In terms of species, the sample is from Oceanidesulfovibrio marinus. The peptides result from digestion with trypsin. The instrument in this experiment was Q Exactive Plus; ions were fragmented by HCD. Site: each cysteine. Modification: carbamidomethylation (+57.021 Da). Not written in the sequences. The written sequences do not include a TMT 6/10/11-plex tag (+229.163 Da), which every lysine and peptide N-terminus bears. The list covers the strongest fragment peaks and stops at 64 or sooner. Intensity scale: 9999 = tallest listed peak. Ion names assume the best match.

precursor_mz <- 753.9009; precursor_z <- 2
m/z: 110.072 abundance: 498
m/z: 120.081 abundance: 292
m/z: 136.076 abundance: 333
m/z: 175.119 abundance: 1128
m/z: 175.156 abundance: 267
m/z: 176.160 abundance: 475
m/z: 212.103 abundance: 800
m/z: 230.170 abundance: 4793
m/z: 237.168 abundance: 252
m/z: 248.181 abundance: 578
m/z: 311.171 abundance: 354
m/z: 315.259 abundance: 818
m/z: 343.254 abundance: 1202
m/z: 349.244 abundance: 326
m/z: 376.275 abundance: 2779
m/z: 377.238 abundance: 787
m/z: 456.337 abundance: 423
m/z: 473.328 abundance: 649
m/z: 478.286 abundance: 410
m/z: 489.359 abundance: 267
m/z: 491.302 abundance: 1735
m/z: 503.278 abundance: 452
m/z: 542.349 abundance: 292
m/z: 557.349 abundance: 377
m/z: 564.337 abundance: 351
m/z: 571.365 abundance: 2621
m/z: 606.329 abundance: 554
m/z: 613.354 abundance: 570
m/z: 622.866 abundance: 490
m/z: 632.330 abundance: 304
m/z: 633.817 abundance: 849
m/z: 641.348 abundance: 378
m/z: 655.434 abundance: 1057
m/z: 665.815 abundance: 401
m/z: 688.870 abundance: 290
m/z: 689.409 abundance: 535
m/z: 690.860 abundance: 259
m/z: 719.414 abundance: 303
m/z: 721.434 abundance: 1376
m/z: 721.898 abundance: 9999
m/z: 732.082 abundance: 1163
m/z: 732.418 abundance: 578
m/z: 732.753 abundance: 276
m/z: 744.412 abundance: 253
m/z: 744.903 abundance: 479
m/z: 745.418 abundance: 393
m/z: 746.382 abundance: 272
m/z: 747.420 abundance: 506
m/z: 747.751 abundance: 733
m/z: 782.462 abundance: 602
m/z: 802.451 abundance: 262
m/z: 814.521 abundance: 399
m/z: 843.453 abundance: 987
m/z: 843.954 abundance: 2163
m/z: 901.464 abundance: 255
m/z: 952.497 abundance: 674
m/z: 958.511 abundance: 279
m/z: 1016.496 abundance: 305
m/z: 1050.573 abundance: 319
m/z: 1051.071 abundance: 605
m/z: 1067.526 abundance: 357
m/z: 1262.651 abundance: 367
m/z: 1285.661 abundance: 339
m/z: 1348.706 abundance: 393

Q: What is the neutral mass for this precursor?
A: 1505.787 Da [(m/z − 1.00728) × 2].

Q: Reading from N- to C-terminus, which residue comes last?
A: Lysine, written K.

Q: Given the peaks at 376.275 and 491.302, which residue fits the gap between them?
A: A residue mass of 115.027, that of aspartate (D), matches the observed gap of 115.027.

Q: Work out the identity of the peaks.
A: {"376.275": "y1", "491.302": "y2", "606.329": "y3", "719.414": "y4", "377.238": "b1", "478.286": "b2", "641.348": "b3", "901.464": "b5", "1016.496": "b6", "802.451": "y5-CH4SO", "952.497": "b6-CH4SO", "1067.526": "b7-CH4SO", "349.244": "a1", "613.354": "a3", "721.898": "parent-CH4SO^2+", "120.081": "F immonium", "136.076": "Y immonium", "230.170": "intact tag"}

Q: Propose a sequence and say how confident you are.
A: FTYM[Oxidation]LN[Deamidated]DK
Est. probability: 0.99

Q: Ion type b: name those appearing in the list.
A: b1, b2, b3, b5 and b6.

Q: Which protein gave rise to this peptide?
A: HD family phosphohydrolase (DQK91_03820, A0A6P1ZL16), residues 328 to 335.